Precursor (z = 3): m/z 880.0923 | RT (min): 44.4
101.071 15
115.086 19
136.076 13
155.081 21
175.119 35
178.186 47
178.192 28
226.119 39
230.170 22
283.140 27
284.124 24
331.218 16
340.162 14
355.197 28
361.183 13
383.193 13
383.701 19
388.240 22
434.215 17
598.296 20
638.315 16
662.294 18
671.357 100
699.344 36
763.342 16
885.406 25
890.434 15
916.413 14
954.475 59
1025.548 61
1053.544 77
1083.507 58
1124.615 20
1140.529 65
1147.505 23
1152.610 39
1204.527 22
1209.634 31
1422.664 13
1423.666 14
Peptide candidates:
  [+229.1629]-TGP[+15.9949]P[+15.9949]GP[+15.9949]P[+15.9949]GVVGPQGPTGETGPM[+15.9949]GER | 0.50
  [+229.1629]-TGP[+15.9949]P[+15.9949]GP[+15.9949]P[+15.9949]GVVGPQGPTGETGP[+15.9949]MGER | 0.25
The fragments leave the site open.
What each peak is, assuming the first: immonium Q = 101.071; int(GP) = 155.081; y(1) = 175.119; int(PQ) = 226.119; tag ion = 230.170; int(GPQ) = 283.140; int(GP[+15.9949]P[+15.9949]) = 284.124; b(1) = 331.218; int(GPQG) = 340.162; y(3) = 361.183; int(P[+15.9949]P[+15.9949]GV) = 383.193; b(2) = 388.240; y(6)-CH4SO = 598.296; y(6) = 662.294; b(5) = 671.357; y(7)-CH4SO = 699.344; y(7) = 763.342; y(9)-CH4SO = 885.406; b(8) = 954.475; a(9) = 1025.548; b(9) = 1053.544; y(11)-CH4SO = 1083.507; a(10) = 1124.615; y(12)-CH4SO = 1140.529; y(11) = 1147.505; b(10) = 1152.610; y(12) = 1204.527; b(11) = 1209.634; y(15)-CH4SO = 1422.664; y(15)-CH4SO isotope = 1423.666

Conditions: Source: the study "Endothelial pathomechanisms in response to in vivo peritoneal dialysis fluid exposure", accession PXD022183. The analysed material came from Homo sapiens. Digestion enzyme: trypsin. Acquisition: HCD on Q Exactive.